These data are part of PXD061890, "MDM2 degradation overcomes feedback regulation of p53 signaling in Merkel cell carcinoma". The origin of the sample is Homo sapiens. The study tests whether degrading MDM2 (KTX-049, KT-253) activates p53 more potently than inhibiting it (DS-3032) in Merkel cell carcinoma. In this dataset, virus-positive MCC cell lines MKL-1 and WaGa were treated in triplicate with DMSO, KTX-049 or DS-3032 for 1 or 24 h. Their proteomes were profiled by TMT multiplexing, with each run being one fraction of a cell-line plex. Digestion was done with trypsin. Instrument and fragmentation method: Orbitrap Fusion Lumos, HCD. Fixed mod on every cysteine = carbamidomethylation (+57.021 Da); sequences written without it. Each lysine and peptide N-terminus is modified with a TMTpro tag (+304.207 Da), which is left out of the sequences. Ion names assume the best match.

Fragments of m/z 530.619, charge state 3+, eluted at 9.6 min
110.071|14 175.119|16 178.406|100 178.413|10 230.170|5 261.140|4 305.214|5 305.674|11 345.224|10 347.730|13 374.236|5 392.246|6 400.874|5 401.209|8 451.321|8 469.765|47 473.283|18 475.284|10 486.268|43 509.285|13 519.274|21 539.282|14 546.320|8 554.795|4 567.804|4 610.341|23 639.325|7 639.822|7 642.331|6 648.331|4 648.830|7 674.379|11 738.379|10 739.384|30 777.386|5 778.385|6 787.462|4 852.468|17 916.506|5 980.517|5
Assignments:
y(1)	175.119
y(3)	345.224
y(4)	473.283
y(5)	610.341
y(5)^2	305.674
y(6)	739.384
y(7)	852.468
b(1)	392.246
b(2)	539.282
b(4)	738.379
b(2)-CH4SO	475.284
b(3)-CH4SO	546.320
b(4)-CH4SO	674.379
b(5)-CH4SO	787.462
b(6)-CH4SO	916.506
prec-CH4SO^3	509.285
imm. H	110.071
whole tag	305.214
Assignment: SM(ox)AQLEHQAVR
P(correct): 0.99
Backbone bonds with an ion: 8 of 10 | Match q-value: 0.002 | Organism: Homo sapiens | Residues whose order the peaks leave open: A3-Q4, A9-V10